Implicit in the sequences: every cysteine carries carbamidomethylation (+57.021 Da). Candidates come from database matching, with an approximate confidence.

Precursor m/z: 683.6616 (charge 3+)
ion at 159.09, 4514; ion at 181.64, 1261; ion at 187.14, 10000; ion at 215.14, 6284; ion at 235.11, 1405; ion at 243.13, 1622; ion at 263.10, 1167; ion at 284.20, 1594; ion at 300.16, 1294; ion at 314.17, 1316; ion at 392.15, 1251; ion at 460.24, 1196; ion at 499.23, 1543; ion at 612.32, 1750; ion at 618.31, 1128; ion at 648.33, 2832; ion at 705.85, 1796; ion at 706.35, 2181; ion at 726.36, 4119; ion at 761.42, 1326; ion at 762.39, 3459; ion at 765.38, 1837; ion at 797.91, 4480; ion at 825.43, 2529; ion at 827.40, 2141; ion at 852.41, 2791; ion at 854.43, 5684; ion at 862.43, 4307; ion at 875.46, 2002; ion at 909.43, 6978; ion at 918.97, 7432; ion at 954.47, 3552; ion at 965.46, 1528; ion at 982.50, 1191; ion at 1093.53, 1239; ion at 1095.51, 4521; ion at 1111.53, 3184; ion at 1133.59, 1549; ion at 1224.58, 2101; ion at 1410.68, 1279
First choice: THM(+15.99)IINVEWGSFDNELK
Probability correct: 0.99
PTMs: oxidation on M3; Calculated mass: 2047.9673 Da; Error: -2.1 ppm; Matched intensity: 32%; Cleavages seen: 9 of 16; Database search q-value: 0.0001; Species: Saccharomyces cerevisiae; Residues the ladder does not order: T1-I4, D13-K17
Fragment ions:
618.31	y5+
765.38	y6+
852.41	y7+
909.43	y8+
1095.51	y9+
499.23	b4+
612.32	b5+
726.36	b6+
825.43	b7+
954.47	b8+
965.46	y16-H2O++
159.09	immonium W

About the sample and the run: Sample source (organism): Saccharomyces cerevisiae. Conditions of this sample: strain: BY4741; material: isolated vacuoles; genotype: vps35 deletion; time: stationary phase. Protease: trypsin. Fragmentation: HCD; instrument: Orbitrap Eclipse.